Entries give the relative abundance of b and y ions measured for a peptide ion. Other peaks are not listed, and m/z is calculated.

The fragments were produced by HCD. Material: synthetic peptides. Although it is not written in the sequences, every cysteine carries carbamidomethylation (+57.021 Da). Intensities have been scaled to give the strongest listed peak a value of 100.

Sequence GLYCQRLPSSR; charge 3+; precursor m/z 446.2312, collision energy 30
171.1128	5	b2
175.1190	4	y1
349.1830	1	y3
358.2141	3	y6++
422.2434	9	y7++
446.2358	24	y4
502.2587	38	y8++
559.3198	3	y5
583.7904	100	y9++

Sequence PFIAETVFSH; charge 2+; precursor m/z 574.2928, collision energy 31
156.0768	32	y1
243.1088	30	y2
245.1284	100	b2
358.2125	20	b3
390.1772	30	y3
429.2496	7	b4
489.2456	8	y4
558.2922	3	b5
590.2933	13	y5
659.3399	2	b6
719.3359	12	y6
758.4083	1	b7
790.3730	36	y7
903.4570	30	y8
1050.5255	12	y9

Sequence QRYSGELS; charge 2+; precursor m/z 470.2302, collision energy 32
106.0499	14	y1
219.1339	9	y2
285.1670	3	b2
361.1668	2	b6++
535.2623	3	b4
592.2838	10	b5
721.3264	100	b6
834.4105	9	b7

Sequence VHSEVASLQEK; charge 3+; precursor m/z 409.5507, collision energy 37
147.1128	36	y1
227.1082	3	b4++
237.1346	100	b2
259.1526	6	y4++
276.1554	22	y2
324.1666	31	b3
404.2140	17	y3
453.2092	66	b4
517.2980	20	y4
552.2776	27	b5
604.3301	35	y5
623.3148	3	b6
675.3672	11	y6
710.3468	1	b7

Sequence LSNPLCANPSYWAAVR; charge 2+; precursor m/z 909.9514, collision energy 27
175.1190	7	y1
201.1234	2	b2
274.1874	3	y2
315.1663	7	b3
345.2245	6	y3
412.2191	10	b4
416.2616	9	y4
525.3031	6	b5
602.3409	12	y5
647.8035	3	y11++
685.3338	5	b6
704.3455	3	y12++
752.8719	100	y13++
756.3709	7	b7
765.4042	5	y6
809.8934	18	y14++
852.4363	8	y7
870.4138	8	b8
949.4890	100	y8
1063.5320	47	y9
1134.5691	42	y10
1217.5619	2	b11
1294.5997	55	y11
1407.6838	8	y12
1504.7366	23	y13

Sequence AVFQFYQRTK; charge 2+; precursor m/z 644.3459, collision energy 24
147.1128	3	y1
171.1128	13	b2
248.1605	4	y2
318.1812	7	b3
404.2616	9	y3
446.2398	7	b4
485.7589	13	y7++
520.7692	2	b8++
532.3202	10	y4
559.2931	100	y8++
593.3082	7	b5
608.8273	10	y9++
695.3835	26	y5
756.3715	2	b6
842.4519	35	y6
970.5105	18	y7
1040.5312	4	b8
1117.5789	16	y8
1141.5789	3	b9

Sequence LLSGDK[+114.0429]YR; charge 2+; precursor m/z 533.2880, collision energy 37
175.1190	14	y1
227.1754	9	b2
338.1823	5	y2
348.1772	2	y4++
376.6879	1	y5++
580.3202	19	y3
695.3471	9	y4
752.3686	17	y5
839.4006	100	y6
952.4847	15	y7

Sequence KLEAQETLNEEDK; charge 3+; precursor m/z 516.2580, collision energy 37
147.1128	20	y1
242.1863	10	b2
262.1397	54	y2
285.6659	3	b5++
350.1872	2	b6++
371.2289	25	b3
374.1796	6	y6++
391.1823	24	y3
400.7111	4	b7++
442.2660	33	b4
520.2249	30	y4
570.3246	31	b5
634.2679	100	y5
699.3672	29	b6
747.3519	47	y6
800.4149	17	b7
848.3996	21	y7
913.4989	2	b8
977.4422	6	y8

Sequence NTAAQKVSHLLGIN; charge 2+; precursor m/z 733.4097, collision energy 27
133.0608	18	y1
216.0979	38	b2
246.1448	9	y2
287.1350	18	b3
303.1663	10	y3
358.1721	16	b4
416.2504	17	y4
469.2462	21	b9++
486.2307	8	b5
525.7881	34	b10++
529.3344	8	y5
582.3302	36	b11++
590.3458	5	y11++
610.8409	100	b12++
614.3256	4	b6
625.8644	14	y12++
666.3933	8	y6
667.3830	71	b13++
676.3882	10	y13++
713.3940	11	b7
753.4254	9	y7
800.4261	6	b8
852.4938	8	y8
937.4850	10	b9
980.5887	10	y9
1050.5691	19	b10
1108.6473	8	y10
1163.6531	16	b11
1179.6844	11	y11
1220.6746	5	b12
1250.7216	6	y12
1333.7587	1	b13

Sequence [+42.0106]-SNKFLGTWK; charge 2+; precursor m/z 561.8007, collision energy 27
147.1128	32	y1
333.1921	24	y2
372.1878	14	b3
434.2398	8	y3
440.2580	14	y7++
491.2613	48	y4
497.2794	39	y8++
519.2562	18	b4
604.3453	50	y5
632.3402	22	b5
689.3617	4	b6
751.4138	100	y6
790.4094	6	b7
879.5087	13	y7
976.4887	6	b8
993.5516	5	y8

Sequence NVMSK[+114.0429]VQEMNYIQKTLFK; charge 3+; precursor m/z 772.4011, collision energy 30
147.1128	16	y1
214.1186	79	b2
294.1812	24	y2
345.1591	15	b3
407.2653	9	y3
432.1911	3	b4
508.3130	13	y4
520.8106	5	y8++
577.8320	4	y9++
636.4079	12	y5
638.2947	3	b10++
643.3523	7	y10++
707.8736	8	y11++
719.8263	4	b11++
764.4665	22	y6
771.9029	14	y12++
773.3975	33	b6
821.4371	26	y13++
877.5505	22	y7
904.4451	4	b14++
942.5060	19	y14++
986.0220	53	y15++
1040.6139	11	y8
1051.5422	100	y16++
1154.6569	17	y9
1285.6973	9	y10
1414.7399	9	y11
1542.7985	7	y12
1641.8669	3	y13

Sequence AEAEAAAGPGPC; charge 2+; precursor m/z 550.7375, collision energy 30
179.0485	12	y1
201.0870	62	b2
272.1241	45	b3
276.1013	99	y2
333.1227	22	y3
401.1667	11	b4
430.1755	78	y4
472.2038	10	b5
487.1969	100	y5
543.2409	23	b6
558.2341	27	y6
614.2780	10	b7
629.2712	17	y7
671.2995	6	b8
700.3083	7	y8

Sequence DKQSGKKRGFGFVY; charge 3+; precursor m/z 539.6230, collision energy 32
182.0812	100	y1
244.1292	12	b2
281.1496	12	y2
372.1878	11	b3
459.2198	2	b4
566.8147	2	b10++
579.8246	1	y10++
595.3254	5	b11++
623.3406	3	y11++
644.3362	2	b6
668.8597	100	b12++
687.3699	5	y12++
718.3939	66	b13++